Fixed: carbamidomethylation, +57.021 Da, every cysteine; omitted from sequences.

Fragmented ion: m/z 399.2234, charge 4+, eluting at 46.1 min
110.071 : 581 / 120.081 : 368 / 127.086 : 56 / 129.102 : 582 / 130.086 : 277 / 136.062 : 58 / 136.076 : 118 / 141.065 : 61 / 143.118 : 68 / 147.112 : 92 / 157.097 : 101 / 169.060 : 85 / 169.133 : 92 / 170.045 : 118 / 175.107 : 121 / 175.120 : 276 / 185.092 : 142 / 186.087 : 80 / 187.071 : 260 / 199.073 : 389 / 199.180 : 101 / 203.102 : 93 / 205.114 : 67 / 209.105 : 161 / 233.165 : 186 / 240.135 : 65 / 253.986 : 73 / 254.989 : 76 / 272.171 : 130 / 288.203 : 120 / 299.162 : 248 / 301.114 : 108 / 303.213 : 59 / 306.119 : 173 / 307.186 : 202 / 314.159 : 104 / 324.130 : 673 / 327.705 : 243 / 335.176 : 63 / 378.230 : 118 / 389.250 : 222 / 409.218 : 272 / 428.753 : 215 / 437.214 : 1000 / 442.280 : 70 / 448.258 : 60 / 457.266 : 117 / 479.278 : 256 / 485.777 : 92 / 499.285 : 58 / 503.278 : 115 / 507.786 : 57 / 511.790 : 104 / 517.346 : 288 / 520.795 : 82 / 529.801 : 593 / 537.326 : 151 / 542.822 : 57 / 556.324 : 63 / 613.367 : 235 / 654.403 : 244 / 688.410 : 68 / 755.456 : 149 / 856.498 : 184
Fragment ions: {"175.120": "y1 +R", "288.203": "y2 +L", "389.250": "y3 +T", "517.346": "y4 +K", "654.403": "y5 +H", "327.705": "y5++", "755.456": "y6 +T", "378.230": "y6++", "856.498": "y7 +T", "428.753": "y7++", "479.278": "y8++ +T", "529.801": "y9++ +T", "209.105": "b2 +HA", "324.130": "b3 +D", "437.214": "b4 +I", "520.795": "y9-H2O++", "306.119": "b3-H2O", "409.218": "a4", "175.107": "internal TT-CO", "185.092": "internal TT-H2O", "187.071": "internal AD", "203.102": "internal TT", "110.071": "imm. H"}
Potential peptides:
1) HADIVTTTTHKTLR (prob. 99%)
Modified residues: none
Formula: C68H116N22O22
Precursor mass error: +0.7 ppm
Matched intensity: 55%
Bonds covered: 12 of 13
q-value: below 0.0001
From protein: Serine hydroxymethyltransferase, mitochondrial (SHMT2, P34897)
Species: Homo sapiens
Measured neutral mass: 1592.864 Da

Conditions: Organisms in this study: Homo sapiens and Mus musculus. Digest: trypsin. Acquisition was done on Q Exactive.